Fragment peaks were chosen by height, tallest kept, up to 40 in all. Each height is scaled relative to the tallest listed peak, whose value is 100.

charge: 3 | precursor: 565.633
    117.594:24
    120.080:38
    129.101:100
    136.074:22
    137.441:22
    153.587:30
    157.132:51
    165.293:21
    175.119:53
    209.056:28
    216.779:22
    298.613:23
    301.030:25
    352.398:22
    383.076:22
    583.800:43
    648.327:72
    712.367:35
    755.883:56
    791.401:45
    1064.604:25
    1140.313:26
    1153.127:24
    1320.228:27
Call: IASKEEAMVEIYRR 0.90
Modifications: none
Molecular formula: C73H123N21O23S
Share of listed intensity explained: 44%
Bond coverage: 6 of 13
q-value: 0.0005
Assignments:
175.12,y1
583.80,y9++
648.33,y10++
712.37,y11++
755.88,y12++
791.40,y13++
157.13,a2
136.07,imm. Y

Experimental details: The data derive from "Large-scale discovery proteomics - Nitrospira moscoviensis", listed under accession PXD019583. Derived from Nitrospira moscoviensis. enzyme=trypsin. Which instrument? Q Exactive.